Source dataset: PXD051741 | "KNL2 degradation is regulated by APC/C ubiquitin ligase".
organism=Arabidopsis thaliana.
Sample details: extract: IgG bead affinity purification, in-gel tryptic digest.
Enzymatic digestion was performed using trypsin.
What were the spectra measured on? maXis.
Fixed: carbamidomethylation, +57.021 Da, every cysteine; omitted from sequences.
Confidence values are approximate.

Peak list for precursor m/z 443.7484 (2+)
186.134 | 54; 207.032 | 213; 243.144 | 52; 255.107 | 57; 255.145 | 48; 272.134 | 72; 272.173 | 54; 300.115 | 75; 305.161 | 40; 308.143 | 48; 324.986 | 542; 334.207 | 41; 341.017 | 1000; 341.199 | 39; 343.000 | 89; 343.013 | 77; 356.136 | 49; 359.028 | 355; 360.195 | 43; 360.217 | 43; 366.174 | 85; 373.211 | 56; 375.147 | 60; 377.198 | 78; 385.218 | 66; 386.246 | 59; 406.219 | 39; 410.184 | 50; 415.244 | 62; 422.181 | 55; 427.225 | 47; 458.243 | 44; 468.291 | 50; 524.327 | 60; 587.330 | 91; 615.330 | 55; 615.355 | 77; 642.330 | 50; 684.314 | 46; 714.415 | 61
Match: DRFPVPR (90%)
Formula: C40H63N13O10
Calculated monoisotopic mass: 885.4821 Da
Precursor mass error: +0.2 ppm
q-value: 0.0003
Measured neutral mass: 885.482 Da
Order taken from the database: D1-R2, P4-V5, P6-R7
Annotation: 587.33 (a5); 615.36 (y5); 272.13 (b2); 255.11 (b2-NH3); 615.33 (b5); 272.17 (y2); 468.29 (y4); 255.15 (y2-NH3)